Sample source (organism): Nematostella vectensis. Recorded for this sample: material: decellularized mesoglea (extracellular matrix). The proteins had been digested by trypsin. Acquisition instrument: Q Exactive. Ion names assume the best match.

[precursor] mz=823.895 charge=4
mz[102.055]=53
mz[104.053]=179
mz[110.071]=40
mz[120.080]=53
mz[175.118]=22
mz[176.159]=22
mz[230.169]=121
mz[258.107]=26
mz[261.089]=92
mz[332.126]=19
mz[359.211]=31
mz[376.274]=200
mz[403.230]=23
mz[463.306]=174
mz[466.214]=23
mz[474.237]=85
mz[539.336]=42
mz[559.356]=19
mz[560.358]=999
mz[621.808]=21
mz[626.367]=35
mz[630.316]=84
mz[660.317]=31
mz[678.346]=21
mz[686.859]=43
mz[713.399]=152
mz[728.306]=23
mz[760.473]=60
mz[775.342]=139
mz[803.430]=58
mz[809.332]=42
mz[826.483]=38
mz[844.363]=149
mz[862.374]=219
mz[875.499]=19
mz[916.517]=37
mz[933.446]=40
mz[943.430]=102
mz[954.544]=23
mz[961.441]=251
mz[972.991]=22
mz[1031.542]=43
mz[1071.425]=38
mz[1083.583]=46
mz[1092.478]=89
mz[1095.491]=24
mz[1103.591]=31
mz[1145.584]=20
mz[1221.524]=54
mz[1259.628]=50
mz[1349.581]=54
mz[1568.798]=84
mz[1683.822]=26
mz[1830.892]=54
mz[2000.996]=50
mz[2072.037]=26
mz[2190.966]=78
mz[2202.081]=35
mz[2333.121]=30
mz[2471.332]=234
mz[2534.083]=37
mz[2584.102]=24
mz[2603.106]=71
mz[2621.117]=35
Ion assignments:
376.274	y1
463.306	y2
560.358	y3
760.473	y5
875.499	y6
1103.591	y8
1568.798	y12
1683.822	y13
1830.892	y14
2000.996	y16
2072.037	y17
359.211	b1
474.237	b2
660.317	b3
775.342	b4
862.374	b5
961.441	b6
1092.478	b7
1221.524	b8
1349.581	b10
1095.491	b17++
844.363	b5-H2O
943.430	b6-H2O
2603.106	b21-NH3
933.446	a6
258.107	int. EAG
261.089	int. ME
332.126	int. MEA
466.214	int. DGHR
102.055	imm(E)
104.053	imm(M)
110.071	imm(H)
120.080	imm(F)
230.169	cleaved tag
Plausible peptides:
1. [+229.1629]-EDWDSVMEAGLFDGHRDPMDSIPSK[+229.1629]	99%
Modified residues: a TMT 6/10/11-plex tag on the N-terminus and a TMT 6/10/11-plex tag on K25 | Molecular formula: C137[13C]8H220N34[15N]2O47S2 | Matched intensity: 72% | Bonds covered: 19 of 24 | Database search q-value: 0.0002 | Protein match: Replication factor C subunit 1 (NEMVEDRAFT_v1g132328, A7SUL3) | Position in protein: 672-696 | Protein's organism: Nematostella vectensis | Neutral mass: 3291.551 Da | Residues whose order the peaks leave open: G14-D17, P18-M19, S21-I22